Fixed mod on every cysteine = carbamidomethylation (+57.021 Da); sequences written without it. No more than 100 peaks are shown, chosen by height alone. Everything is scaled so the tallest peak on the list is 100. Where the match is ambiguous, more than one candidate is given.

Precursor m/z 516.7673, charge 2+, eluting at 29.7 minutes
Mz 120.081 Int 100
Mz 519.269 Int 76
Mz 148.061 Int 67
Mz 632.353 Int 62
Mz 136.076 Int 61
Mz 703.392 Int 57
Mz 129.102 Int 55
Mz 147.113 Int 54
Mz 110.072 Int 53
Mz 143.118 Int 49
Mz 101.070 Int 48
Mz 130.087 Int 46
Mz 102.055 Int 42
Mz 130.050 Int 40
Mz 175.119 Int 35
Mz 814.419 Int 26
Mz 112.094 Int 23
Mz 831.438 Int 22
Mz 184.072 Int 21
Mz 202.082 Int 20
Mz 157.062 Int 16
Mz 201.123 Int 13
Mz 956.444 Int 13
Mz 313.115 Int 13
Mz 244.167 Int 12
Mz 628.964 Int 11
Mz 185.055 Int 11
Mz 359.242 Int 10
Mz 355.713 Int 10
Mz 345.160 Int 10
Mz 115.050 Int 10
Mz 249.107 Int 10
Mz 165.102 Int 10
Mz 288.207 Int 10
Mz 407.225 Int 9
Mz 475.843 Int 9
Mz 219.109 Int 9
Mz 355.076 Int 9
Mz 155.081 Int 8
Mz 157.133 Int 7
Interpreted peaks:
101.070,immonium Q
175.119,y1
184.072,b2-H2O
185.055,b2-NH3
202.082,b2
288.207,y2
313.115,b3-NH3
345.160,int(ALC)
359.242,y3
519.269,y4
632.353,y5
703.392,y6
814.419,y7-NH3
831.438,y7
Possible peptides:
1. SNQALCALR, near certain
Modified residues: only the fixed ones
Molecular formula: C41H73N15O14S
Calculated monoisotopic mass: 1031.5182 Da
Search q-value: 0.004
Observed mass: 1031.520 Da
Cleavage: one end was not made by the enzyme
Order not shown by the fragments: S1-N2

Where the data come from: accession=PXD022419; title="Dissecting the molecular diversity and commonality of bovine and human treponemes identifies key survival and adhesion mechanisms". Conditions of this sample: organism: Treponema pedis; material: cell pellet. Protein cleavage by trypsin. Acquisition was done on Q Exactive.